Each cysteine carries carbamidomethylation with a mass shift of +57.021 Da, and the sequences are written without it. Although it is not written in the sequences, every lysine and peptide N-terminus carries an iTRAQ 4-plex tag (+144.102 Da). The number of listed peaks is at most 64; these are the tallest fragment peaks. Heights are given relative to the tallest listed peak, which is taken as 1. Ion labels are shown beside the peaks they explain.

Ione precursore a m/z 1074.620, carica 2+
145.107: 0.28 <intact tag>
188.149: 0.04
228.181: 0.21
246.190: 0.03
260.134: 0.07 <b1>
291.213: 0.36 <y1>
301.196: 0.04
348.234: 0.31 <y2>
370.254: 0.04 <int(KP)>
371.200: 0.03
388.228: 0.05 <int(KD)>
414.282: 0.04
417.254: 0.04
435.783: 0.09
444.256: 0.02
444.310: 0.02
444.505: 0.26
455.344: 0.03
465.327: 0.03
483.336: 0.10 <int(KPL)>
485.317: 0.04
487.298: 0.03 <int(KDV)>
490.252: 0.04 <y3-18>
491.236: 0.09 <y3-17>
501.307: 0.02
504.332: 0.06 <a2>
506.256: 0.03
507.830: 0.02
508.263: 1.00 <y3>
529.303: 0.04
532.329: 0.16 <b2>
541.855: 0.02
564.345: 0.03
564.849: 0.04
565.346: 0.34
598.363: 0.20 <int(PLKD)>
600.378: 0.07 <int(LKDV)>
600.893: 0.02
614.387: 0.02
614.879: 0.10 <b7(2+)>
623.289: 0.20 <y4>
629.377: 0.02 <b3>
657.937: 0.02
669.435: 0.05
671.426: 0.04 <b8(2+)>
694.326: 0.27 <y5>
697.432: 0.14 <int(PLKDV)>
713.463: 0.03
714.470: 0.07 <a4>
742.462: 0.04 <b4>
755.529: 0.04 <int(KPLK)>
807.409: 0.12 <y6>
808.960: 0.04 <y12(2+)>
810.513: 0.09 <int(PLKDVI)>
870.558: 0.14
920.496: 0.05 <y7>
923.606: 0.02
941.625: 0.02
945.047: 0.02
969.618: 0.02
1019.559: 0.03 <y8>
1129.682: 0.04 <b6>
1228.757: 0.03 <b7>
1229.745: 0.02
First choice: DKPLKDVIIADCGK
Conf.: probable
Mods: only the fixed ones; Calculated mass: 2147.2471 Da; Intensity explained: 69%; Backbone bonds with an ion: 12 of 13; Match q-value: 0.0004; Protein's organism: Homo sapiens; Measured neutral mass: 2147.225 Da

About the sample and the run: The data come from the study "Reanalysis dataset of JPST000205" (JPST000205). This sample is of Homo sapiens origin. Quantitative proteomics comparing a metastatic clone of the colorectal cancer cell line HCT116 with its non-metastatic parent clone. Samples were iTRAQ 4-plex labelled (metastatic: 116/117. Conditions of this sample: strain: HCT116; material: cells; health: colorectal cancer; itraq mix: metastatic clone (116, 117) vs non-metastatic parent clone (114, 115). Digested with trypsin. Mass spectrometer: LTQ Orbitrap Velos.